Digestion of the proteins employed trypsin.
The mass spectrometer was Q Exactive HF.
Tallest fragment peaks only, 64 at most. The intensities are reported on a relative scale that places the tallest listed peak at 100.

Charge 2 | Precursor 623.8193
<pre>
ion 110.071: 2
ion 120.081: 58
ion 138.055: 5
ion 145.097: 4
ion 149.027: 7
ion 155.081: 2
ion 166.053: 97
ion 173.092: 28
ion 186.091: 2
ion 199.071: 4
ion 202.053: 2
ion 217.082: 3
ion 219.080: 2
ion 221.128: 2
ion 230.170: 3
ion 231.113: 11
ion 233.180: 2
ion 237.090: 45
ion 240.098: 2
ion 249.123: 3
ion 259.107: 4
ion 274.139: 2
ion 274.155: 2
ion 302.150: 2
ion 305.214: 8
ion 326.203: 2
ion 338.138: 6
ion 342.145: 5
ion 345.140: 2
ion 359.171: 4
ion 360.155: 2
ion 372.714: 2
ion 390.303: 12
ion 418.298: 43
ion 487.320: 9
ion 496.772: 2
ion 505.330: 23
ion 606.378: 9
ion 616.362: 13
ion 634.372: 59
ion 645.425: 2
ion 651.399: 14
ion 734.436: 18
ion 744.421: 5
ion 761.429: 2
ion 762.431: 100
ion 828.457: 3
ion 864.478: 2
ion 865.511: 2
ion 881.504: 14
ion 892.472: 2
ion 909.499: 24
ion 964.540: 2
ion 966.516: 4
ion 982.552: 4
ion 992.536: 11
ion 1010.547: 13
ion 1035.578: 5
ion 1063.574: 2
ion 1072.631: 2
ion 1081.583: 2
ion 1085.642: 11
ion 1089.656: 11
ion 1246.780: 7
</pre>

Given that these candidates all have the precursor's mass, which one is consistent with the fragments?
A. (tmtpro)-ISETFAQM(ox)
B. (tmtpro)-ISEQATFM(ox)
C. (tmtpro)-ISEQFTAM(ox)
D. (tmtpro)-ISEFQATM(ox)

C. The matched b and y ions number 5 for A, 6 for B, 10 for C and 7 for D.

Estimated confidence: confident, 99%
Peak identities:
120.081 imm. F
166.053 y1+
173.092 y2-CH4SO+
199.071 int. SE-H2O
217.082 int. SE
219.080 y2-H2O+
221.128 int. FT-CO
231.113 int. FT-H2O
237.090 y2+
249.123 int. FT
274.139 y3-CH4SO+
305.214 whole tag
338.138 y3+
345.140 int. SEQ
390.303 a1+
418.298 b1+
487.320 b2-H2O+
505.330 b2+
606.378 a3+
616.362 b3-H2O+
634.372 b3+
734.436 a4+
744.421 b4-H2O+
762.431 b4+
881.504 a5+
892.472 b5-NH3+
909.499 b5+
982.552 a6+
992.536 b6-H2O+
1010.547 b6+
1063.574 b7-H2O+
1081.583 b7+